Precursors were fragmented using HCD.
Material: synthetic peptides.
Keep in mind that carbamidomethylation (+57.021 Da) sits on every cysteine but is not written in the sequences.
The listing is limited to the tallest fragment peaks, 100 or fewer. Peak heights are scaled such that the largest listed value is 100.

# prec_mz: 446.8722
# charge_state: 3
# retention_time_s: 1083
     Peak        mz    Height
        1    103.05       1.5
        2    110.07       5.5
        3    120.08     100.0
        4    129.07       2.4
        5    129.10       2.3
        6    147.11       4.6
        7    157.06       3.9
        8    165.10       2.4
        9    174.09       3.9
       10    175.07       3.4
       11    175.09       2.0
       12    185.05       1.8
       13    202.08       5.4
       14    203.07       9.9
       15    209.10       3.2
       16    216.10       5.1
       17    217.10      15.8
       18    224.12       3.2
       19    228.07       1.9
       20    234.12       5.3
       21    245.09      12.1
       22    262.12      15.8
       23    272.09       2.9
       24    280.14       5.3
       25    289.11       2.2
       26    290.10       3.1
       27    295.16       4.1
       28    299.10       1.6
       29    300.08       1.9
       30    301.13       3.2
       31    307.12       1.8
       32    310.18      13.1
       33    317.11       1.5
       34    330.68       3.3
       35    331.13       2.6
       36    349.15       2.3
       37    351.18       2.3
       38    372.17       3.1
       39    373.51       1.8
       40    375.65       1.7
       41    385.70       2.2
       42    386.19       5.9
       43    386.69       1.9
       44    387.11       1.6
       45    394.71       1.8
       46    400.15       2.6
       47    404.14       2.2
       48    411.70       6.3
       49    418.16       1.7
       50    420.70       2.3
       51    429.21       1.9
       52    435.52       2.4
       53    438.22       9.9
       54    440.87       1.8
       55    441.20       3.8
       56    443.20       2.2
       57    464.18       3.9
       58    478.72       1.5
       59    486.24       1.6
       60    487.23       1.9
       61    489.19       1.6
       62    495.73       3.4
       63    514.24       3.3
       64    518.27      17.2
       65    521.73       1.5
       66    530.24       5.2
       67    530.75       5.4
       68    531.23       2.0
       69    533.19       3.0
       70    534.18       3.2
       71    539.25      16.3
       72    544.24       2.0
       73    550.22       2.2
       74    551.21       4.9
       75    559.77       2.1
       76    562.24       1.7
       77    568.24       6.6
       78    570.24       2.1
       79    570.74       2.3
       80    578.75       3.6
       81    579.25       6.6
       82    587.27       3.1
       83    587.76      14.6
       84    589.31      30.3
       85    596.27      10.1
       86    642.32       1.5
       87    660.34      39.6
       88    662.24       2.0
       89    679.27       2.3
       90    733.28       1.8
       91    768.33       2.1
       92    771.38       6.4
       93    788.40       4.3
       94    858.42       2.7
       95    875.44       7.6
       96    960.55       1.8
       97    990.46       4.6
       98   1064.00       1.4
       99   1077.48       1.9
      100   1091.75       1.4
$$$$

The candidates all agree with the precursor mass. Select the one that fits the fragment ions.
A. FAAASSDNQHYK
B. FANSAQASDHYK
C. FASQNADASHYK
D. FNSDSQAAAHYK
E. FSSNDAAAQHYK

FNSDSQAAAHYK, choice D. The matched b and y ions number 4 for A, 4 for B, 4 for C, 22 for D and 7 for E.

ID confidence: high
Marked peaks:
m/z 147.11: y1
m/z 310.18: y2
m/z 224.12: y3 2+
m/z 518.27: y4
m/z 589.31: y5
m/z 295.16: y5 2+
m/z 660.34: y6
m/z 330.68: y6 2+
m/z 788.40: y7
m/z 394.71: y7 2+
m/z 875.44: y8
m/z 438.22: y8 2+
m/z 990.46: y9
m/z 495.73: y9 2+
m/z 1077.48: y10
m/z 539.25: y10 2+
m/z 596.27: y11 2+
m/z 262.12: b2
m/z 349.15: b3
m/z 464.18: b4
m/z 551.21: b5
m/z 679.27: b6
m/z 129.10: y1-H2O
m/z 771.38: y7-NH3
m/z 386.19: y7-NH3 2+
m/z 429.21: y8-H2O 2+
m/z 530.24: y10-H2O 2+
m/z 587.27: y11-H2O 2+
m/z 587.76: y11-NH3 2+
m/z 245.09: b2-NH3
m/z 533.19: b5-H2O
m/z 534.18: b5-NH3
m/z 662.24: b6-NH3
m/z 733.28: b7-NH3
m/z 234.12: a2
m/z 440.87: precursor-H2O 3+
m/z 441.20: precursor-NH3 3+
m/z 174.09: int NS-CO
m/z 175.07: int SD-CO
m/z 185.05: int SD-H2O
m/z 202.08: int NS
m/z 203.07: int SD
m/z 209.10: int AH
m/z 216.10: int SQ
m/z 272.09: int SDS-H2O
m/z 280.14: int AAH
m/z 290.10: int SDS
m/z 299.10: int NSD-H2O
m/z 301.13: int HY
m/z 317.11: int NSD
m/z 351.18: int AAAH
m/z 372.17: int AHY
m/z 404.14: int NSDS
m/z 418.16: int SDSQ
m/z 443.20: int AAHY
m/z 110.07: immonium H
m/z 120.08: immonium F
m/z 530.75: y10-H2O 2+ isotope